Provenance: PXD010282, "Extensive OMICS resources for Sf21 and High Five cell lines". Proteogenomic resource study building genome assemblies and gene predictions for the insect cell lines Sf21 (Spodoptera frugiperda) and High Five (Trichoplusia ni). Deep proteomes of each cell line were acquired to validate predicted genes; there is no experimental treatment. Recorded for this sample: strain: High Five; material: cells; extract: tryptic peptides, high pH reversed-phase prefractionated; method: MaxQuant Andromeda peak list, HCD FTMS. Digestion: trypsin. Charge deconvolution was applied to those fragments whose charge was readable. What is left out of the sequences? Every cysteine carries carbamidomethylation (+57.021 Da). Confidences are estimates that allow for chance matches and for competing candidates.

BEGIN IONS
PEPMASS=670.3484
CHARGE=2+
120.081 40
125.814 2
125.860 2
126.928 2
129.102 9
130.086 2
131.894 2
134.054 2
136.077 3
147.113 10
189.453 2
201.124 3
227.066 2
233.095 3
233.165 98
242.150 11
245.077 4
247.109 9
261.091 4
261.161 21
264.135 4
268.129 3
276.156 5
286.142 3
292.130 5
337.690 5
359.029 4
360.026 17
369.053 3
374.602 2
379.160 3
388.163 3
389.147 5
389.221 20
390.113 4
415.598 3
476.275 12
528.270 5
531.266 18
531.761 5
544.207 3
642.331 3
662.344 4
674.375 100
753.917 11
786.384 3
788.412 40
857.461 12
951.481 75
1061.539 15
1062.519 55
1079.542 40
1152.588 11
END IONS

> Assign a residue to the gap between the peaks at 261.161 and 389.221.
The separation is 128.060, consistent with glutamine (Q) at residue mass 128.059.

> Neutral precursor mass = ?
(m/z − 1.00728) × 2 = 1338.682 Da.

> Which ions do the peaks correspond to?
147.113 y1; 276.156 y2; 476.275 y4; 674.375 y6; 337.690 y6++; 788.412 y7; 951.481 y8; 1079.542 y9; 261.161 b2; 389.221 b3; 129.102 y1-H2O; 130.086 y1-NH3; 1061.539 y9-H2O; 1062.519 y9-NH3; 531.266 y9-H2O++; 531.761 y9-NH3++; 233.165 a2; 201.124 SL internal; 242.150 IQ internal; 264.135 QY-CO internal; 268.129 PTS-H2O internal; 286.142 PTS internal; 292.130 QY internal; 528.270 PTSLE internal; 120.081 immonium F; 136.077 immonium Y

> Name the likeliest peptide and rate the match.
FIQYNPTSLEK - near certain